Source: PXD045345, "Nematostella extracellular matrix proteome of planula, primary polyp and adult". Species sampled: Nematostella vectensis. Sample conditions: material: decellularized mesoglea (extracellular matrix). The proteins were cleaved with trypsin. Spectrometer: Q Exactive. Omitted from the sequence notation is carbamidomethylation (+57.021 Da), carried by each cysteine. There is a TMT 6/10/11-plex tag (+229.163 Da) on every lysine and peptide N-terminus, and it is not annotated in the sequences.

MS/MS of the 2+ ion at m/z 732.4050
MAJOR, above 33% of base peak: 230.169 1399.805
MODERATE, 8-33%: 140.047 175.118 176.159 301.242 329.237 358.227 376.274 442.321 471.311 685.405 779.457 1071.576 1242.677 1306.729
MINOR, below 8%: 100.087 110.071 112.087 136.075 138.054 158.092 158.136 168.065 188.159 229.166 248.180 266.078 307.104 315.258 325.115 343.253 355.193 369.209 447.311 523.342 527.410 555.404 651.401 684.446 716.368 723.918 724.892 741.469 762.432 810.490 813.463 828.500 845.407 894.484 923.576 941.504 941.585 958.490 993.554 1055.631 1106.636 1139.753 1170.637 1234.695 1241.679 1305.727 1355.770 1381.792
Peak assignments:
y1 175.118
b1 329.237
b2 442.321
b3 555.404
b4 684.446
b5 741.469
b6 828.500
b7 941.585
b8 1055.631
y1-NH3 158.092
y7-CH4SO 716.368
y8-CH4SO 845.407
y9-CH4SO 958.490
y10-CH4SO 1071.576
b6-H2O 810.490
b7-H2O 923.576
a1 301.242
a3 527.410
imm. R-NH3 112.087
tag ion 230.169
Top candidate: VLIEGSINSM(ox)R, secure
Mods: oxidation on M10
Theoretical neutral mass: 1462.8017 Da
Precursor error: -4.2 ppm
Matched intensity: 35%
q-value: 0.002
Protein's organism: Nematostella vectensis
Measured neutral mass: 1462.795 Da
Order not fixed by the main ion series: S9-M10